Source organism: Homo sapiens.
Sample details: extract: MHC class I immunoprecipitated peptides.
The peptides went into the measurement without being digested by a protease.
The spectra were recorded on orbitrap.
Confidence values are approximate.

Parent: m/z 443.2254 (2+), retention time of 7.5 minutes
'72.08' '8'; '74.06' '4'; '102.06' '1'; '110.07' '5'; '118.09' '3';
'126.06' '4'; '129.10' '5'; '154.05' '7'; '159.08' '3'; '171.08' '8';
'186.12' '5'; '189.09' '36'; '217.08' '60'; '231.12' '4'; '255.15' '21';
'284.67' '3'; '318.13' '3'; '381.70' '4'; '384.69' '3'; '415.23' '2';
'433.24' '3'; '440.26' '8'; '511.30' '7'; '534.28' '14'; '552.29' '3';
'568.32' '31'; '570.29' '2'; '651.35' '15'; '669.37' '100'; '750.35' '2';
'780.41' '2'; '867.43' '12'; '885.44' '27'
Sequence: SETGAGKHV
Match confidence: 99%
Next best: n/a
Mass error: +1.2 ppm; Intensity explained: 84%; Cleavages seen: 6 of 8; Neutral mass: 884.436 Da; Order not fixed by the main ion series: S1-E2, G6-K7
What each peak is: [(669.37, "y7+"), (217.08, "b2+"), (189.09, "a2+"), (568.32, "y6+"), (885.44, "p+"), (255.15, "y2+"), (651.35, "y7-H2O+"), (72.08, "imm(V)"), (440.26, "y4+"), (511.30, "y5+"), (186.12, "internal GK"), (110.07, "imm(H)"), (74.06, "imm(T)"), (118.09, "y1+"), (284.67, "y6++"), (384.69, "b8++"), (159.08, "internal TG"), (318.13, "b3+"), (780.41, "y8-H2O+"), (750.35, "b8-H2O+"), (102.06, "imm(E)")]